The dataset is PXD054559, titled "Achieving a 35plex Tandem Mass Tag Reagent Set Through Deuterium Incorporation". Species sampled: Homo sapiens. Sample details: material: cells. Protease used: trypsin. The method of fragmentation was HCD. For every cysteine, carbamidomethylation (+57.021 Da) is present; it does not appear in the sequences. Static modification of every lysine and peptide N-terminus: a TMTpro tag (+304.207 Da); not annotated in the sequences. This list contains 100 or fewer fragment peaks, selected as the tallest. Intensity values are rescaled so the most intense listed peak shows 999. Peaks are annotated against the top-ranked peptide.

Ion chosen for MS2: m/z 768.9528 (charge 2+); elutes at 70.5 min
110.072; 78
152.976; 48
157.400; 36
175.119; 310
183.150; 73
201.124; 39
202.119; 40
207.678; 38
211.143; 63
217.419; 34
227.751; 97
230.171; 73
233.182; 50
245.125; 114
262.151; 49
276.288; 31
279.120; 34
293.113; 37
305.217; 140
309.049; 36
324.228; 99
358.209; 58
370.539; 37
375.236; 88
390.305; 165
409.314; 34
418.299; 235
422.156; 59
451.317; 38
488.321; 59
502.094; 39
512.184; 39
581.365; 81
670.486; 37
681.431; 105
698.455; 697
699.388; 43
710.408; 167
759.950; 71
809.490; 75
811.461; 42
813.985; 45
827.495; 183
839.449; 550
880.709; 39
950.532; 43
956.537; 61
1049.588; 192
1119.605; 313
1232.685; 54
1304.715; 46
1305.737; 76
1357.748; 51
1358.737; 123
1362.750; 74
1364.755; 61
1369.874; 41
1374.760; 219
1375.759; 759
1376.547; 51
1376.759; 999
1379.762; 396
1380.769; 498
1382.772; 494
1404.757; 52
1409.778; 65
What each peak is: y1 at 175.12, y2 at 262.15, y3 at 375.24, y4 at 488.32, y6 at 698.46, y7 at 827.50, y8 at 956.54, y9 at 1119.61, b1 at 418.30, b2 at 581.37, b3 at 710.41, b4 at 839.45, b6 at 1049.59, y2-NH3 at 245.13, y3-NH3 at 358.21, y6-NH3 at 681.43, y7-H2O at 809.49, a1 at 390.31, parent-H2O(2+) at 759.95, internal-PII at 324.23, internal-YEE at 422.16, cleaved tag at 305.22
First choice: IYEEPIILSR
ID confidence: very strong, 99%
PTMs: only the fixed ones
Elemental formula: C65[13C]7H118N14[15N]2O20
Explained intensity: 42%
Bonds covered: 8 of 9
Protein match: DNA repair and recombination protein RAD54B (RAD54B, Q9Y620)
Measured neutral mass: 1535.891 Da
Order taken from the database: P5-I6